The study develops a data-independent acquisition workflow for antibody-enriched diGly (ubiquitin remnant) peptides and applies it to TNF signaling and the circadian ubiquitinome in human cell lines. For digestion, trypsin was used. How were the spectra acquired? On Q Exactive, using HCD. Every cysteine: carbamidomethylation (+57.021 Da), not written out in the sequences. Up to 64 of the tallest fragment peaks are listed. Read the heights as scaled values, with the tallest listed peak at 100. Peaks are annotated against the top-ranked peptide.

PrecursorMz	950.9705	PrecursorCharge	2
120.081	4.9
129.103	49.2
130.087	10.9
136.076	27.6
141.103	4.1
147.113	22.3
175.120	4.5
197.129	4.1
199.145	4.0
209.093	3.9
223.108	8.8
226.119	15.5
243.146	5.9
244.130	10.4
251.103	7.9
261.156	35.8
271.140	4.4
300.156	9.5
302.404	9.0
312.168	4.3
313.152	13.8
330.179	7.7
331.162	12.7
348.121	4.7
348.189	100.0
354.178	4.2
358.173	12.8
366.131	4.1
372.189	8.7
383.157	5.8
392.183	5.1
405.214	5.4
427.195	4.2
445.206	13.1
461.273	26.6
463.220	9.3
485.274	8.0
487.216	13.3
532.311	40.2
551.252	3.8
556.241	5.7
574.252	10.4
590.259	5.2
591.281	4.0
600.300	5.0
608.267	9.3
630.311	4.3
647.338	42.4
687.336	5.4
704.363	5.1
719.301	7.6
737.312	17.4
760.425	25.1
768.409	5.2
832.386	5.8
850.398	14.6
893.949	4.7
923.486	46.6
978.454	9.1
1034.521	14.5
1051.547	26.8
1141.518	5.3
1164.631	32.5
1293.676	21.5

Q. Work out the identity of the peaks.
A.
* 147.113 = y1+
* 261.156 = y2+
* 348.189 = y3+
* 461.273 = y4+
* 532.311 = y5+
* 647.338 = y6+
* 760.425 = y7+
* 923.486 = y8+
* 1051.547 = y9+
* 1164.631 = y10+
* 1293.676 = y11+
* 768.409 = y12++
* 251.103 = b2+
* 366.131 = b3+
* 608.267 = b4+
* 737.312 = b5+
* 850.398 = b6+
* 978.454 = b7+
* 1141.518 = b8+
* 129.103 = y1-H2O+
* 130.087 = y1-NH3+
* 243.146 = y2-H2O+
* 244.130 = y2-NH3+
* 330.179 = y3-H2O+
* 331.162 = y3-NH3+
* 630.311 = y6-NH3+
* 1034.521 = y9-NH3+
* 348.121 = b3-H2O+
* 590.259 = b4-H2O+
* 719.301 = b5-H2O+
* 832.386 = b6-H2O+
* 223.108 = a2+
* 300.156 = int(IDA)
* 354.178 = int(K(gg)E-H2O)
* 358.173 = int(DK(gg))
* 372.189 = int(K(gg)E)
* 392.183 = int(YID)
* 405.214 = int(LQY)
* 427.195 = int(SDK(gg)-H2O)
* 445.206 = int(SDK(gg))
* 463.220 = int(YIDA)
* 485.274 = int(K(gg)EL)
* 487.216 = int(DK(gg)E)
* 574.252 = int(SDK(gg)E)
* 600.300 = int(DK(gg)EL)
* 136.076 = Imm-Y

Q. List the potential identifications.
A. YSDK(gg)ELQYIDAISNK
Certainty: 99%
Not ruled out: none in contention

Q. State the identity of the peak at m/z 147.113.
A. m/z 147.113 is due to y1+, that is, the last residue (K), charge 1+.

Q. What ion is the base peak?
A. Identity of m/z 348.189: y3+ - the last 3 residues (SNK), charge 1+.

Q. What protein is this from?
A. BAR/IMD domain-containing adapter protein 2 (BAIAP2, Q9UQB8), residues 157 to 171.

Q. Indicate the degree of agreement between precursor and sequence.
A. +2.6 ppm, based on a calculated m/z of 950.9680.